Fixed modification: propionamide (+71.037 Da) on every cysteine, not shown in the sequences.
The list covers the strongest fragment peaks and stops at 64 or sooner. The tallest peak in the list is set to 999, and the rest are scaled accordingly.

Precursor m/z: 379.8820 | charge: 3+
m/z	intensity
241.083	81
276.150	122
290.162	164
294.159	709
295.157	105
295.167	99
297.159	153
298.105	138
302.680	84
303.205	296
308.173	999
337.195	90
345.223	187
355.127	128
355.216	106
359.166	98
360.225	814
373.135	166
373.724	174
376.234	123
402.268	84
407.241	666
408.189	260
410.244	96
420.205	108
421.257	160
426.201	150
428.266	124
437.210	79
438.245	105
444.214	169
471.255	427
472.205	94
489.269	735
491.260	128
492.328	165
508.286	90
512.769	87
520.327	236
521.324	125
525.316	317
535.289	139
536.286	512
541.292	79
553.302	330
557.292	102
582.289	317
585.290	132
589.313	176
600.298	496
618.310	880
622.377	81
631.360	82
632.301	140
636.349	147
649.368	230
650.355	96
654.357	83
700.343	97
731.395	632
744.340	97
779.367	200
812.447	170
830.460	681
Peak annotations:
b3-H2O 290.162
internal-GHV 294.159
y3 303.205
b3 308.173
y4 360.225
internal-EEGG 373.135
b4 407.241
y5-H2O 471.255
y5 489.269
a5 492.328
y10^2+ 512.769
b5 520.327
y6-H2O 600.298
y6 618.310
b6-H2O 631.360
b6 649.368
y7 731.395
y8-H2O 812.447
y8 830.460
Call: IGHVIEEGGVK
Confidence in the match: 99%
Modified residues: none
Formula: C50H84N14O16
Mass error: +4.6 ppm
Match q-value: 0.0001
Source protein: Neuronal-specific septin-3 (SEPTIN3, Q9UH03)
Protein positions: 108-118
Protein's organism: Homo sapiens
Stretches of unproven order: G2-H3, G9-K11

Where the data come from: Sampled organism(s): Homo sapiens. Experimental condition: material: cerebral cortex; clinical group: Alzheimer disease; extract: sarkosyl-insoluble fraction. Proteins were digested with trypsin. Acquired on timsTOF Pro.